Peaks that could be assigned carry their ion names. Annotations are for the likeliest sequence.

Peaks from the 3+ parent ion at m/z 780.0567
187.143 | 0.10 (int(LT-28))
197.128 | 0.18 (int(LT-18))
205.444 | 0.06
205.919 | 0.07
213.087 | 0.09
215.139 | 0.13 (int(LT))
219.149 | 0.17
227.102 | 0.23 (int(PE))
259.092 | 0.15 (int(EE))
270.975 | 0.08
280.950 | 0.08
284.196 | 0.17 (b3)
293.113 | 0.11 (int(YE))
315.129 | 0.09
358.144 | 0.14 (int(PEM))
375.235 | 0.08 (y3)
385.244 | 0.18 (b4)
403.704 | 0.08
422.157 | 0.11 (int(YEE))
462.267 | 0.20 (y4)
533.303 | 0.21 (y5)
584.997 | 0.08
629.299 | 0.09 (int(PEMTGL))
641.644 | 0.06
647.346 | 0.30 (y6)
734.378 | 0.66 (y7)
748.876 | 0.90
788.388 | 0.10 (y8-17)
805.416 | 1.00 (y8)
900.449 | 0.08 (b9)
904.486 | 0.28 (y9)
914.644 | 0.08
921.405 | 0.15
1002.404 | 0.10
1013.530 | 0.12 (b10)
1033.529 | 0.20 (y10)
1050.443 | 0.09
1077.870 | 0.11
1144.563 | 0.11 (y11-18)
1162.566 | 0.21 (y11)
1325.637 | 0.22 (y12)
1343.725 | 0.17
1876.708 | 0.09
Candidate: VALTPEMTGLYEEVASNASTVR
Confidence: 99%
PTMs: none | Elemental formula: C100H164N26O36S | Precursor error: -1.7 ppm | Matched intensity: 68% | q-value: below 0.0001 | Protein: DUF4292 domain-containing protein (CT1212, Q8KD43) | Position in protein: 53-74 | Species: Chlorobaculum tepidum | Neutral mass: 2337.148 Da

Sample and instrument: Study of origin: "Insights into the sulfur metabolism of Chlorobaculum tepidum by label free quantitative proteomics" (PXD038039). Organism: Chlorobaculum tepidum TLS. Experimental condition: material: whole cell lysate; time: 40 hours post incubation. Proteins were digested with trypsin. Precursors were fragmented using HCD.